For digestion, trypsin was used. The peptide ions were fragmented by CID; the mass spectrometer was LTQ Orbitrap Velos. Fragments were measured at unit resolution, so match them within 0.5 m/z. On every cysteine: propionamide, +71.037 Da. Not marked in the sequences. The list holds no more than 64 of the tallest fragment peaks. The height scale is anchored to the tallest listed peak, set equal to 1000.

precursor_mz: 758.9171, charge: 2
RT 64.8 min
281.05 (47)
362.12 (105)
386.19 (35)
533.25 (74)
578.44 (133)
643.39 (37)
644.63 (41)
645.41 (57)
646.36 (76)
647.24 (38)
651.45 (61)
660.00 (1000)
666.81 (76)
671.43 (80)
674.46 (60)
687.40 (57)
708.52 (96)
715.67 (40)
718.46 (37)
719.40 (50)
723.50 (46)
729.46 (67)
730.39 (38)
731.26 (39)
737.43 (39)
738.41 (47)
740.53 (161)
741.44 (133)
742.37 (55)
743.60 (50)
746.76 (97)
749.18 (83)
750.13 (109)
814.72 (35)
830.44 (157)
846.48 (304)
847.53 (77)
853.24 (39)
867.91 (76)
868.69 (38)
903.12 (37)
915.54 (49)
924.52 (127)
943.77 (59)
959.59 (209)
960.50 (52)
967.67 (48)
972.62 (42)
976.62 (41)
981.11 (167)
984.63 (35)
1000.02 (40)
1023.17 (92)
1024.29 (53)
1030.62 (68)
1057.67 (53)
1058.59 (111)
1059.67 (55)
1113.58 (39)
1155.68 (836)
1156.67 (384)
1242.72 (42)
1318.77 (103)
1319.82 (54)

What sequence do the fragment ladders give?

For precursor m/z 758.9171 and charge 2+: neutral mass 1515.820 Da.

y series read C-terminus first; origin at water plus a proton (19.018):
y 533.25: +514.23 = residues left unassigned
y 646.36: +113.11 = L/I
y 846.48: +200.12 = possibly A + E, or L/I + S, or T + V (order not shown)
y 959.59: +113.11 = L/I
y 1058.59: +99.00 = V
y 1155.68: +97.09 = P
y 1318.77: +163.09 = Y
From the last y ion to the intact peptide (MH+): 198.06 = possibly P + T, or V + V (order not shown)

b series from the N-terminal end, starting value H+ (1.007):
b 362.12: +361.11 = residues left unassigned
b 671.43: +309.31 = residues left unassigned
b 984.63: +313.20 = residues left unassigned
b 1113.58: +128.95 = E
b 1242.72: +129.14 = E
How far from the last b ion to MH+ minus water? 256.10 = a mass that would fit K/Q + K/Q

Partial sequence: <198.06>YPVL<200.12>LEE<256.10>. Any L could be I.

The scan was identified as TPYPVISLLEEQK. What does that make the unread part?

198.06 Da is TP, whose residues add up to 198.100.
200.12 Da is SL, whose residues add up to 200.116.
256.10 Da is QK, whose residues add up to 256.154.
Its calculated mass is 1515.818 Da, and the precursor gives 1515.820.

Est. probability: 99%
Marked peaks: [(362.12, "b3"), (386.19, "y3-H2O"), (533.25, "y4"), (578.44, "y10^2+"), (643.39, "a6"), (646.36, "y5"), (647.24, "y5 13C"), (660.00, "y11^2+"), (671.43, "b6"), (708.52, "y12^2+"), (740.53, "b7-H2O"), (750.13, "prec-H2O^2+"), (846.48, "y7"), (847.53, "y7 13C"), (959.59, "y8"), (960.50, "y8 13C"), (984.63, "b9"), (1058.59, "y9"), (1059.67, "y9 13C"), (1113.58, "b10"), (1155.68, "y10"), (1156.67, "y10 13C"), (1242.72, "b11"), (1318.77, "y11"), (1319.82, "y11 13C")]